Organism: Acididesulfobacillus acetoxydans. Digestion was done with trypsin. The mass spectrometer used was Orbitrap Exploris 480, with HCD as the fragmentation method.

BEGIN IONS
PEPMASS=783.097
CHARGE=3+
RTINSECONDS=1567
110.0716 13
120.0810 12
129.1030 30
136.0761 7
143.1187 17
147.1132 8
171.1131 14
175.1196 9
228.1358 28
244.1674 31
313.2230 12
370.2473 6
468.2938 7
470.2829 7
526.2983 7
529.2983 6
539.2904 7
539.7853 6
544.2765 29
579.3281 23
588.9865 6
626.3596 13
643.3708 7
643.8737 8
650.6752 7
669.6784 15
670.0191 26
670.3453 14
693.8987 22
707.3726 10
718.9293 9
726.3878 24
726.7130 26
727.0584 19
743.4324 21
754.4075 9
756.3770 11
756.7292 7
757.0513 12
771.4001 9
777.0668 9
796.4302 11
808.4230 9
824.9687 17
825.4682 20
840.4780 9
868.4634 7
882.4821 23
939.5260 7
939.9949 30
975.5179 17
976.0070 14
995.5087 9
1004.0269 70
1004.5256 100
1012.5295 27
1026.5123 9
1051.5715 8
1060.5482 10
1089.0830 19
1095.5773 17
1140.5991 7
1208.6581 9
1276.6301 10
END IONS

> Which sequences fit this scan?
GLGLGADDYVTKPFSPREVVAR
Confidence in the match: fairly high
Also possible: -

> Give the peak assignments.
mz,ion
1004.5256,y18++ iso1
1004.0269,y18++
939.9949,y16++
228.1358,b3
726.3878,y20+++
882.4821,y15++
579.3281,y10++
693.8987,y12++
743.4324,y13++
825.4682,y14++ iso1
1089.0830,y20++
143.1187,a2
975.5179,y17++
824.9687,y14++
171.1131,b2
120.0810,immonium F
175.1196,y1
995.5087,y18-NH3++
1051.5715,y19-H2O++
643.8737,y11++ iso1
643.3708,y11++
136.0761,immonium Y